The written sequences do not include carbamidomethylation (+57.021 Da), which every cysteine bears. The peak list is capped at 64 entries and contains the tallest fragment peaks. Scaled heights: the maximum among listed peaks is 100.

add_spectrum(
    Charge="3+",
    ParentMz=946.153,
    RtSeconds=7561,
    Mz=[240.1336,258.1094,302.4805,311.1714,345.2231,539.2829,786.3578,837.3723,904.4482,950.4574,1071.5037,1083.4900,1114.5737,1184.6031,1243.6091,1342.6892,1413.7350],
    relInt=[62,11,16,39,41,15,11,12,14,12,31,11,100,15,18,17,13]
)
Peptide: EGVNASDIWVIPAAAVEPLDETVDGIR
Confidence in the match: 90%
Elemental formula: C125H198N32O43
Theoretical neutral mass: 2835.4291 Da
Explained intensity: 86%
Observed mass: 2835.437 Da
Residues the ladder does not order: E1-I8, W9-V10, P12-A14, P18-L19, D20-D24, G25-R27
What each peak is: y10 at 1114.57, int(PAA) at 240.13, y3 at 345.22, int(PAAA) at 311.17, b10 at 1071.50, y11 at 1243.61, y12 at 1342.69, b11 at 1184.60, int(PAAAVE) at 539.28, y8 at 904.45, y13 at 1413.74, b8 at 786.36

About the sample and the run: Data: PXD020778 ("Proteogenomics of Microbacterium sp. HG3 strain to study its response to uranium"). The sample under study is from Microbacterium sp. Sample conditions: strain: HG3. The proteins underwent trypsin digestion. Spectrometer: Q Exactive HF.